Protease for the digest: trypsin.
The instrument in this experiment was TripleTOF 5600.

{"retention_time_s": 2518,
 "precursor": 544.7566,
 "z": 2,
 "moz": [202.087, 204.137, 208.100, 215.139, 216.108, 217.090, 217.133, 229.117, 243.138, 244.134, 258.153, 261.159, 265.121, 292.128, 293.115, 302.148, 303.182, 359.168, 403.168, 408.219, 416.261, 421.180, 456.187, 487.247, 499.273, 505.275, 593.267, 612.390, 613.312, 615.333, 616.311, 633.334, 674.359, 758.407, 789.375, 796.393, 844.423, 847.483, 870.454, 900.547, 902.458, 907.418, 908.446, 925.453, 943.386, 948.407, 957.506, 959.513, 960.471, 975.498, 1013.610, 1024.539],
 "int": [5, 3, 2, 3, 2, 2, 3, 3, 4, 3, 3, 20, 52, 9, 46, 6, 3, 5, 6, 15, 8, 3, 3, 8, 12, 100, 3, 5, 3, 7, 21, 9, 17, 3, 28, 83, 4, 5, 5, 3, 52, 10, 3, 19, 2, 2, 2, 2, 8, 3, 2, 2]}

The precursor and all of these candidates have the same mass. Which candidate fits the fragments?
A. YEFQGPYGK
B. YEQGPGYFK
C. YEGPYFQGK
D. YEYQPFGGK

It's D: YEYQPFGGK.

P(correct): 99%
Marked peaks: y2 (204.137), y3 (261.159), a2 (265.121), internal-YQ (292.128), b2 (293.115), internal-PFG (302.148), y4 (408.219), y5 (505.275), y6-NH3 (616.311), y6 (633.334), y7 (796.393), y8-H2O (907.418), y8 (925.453)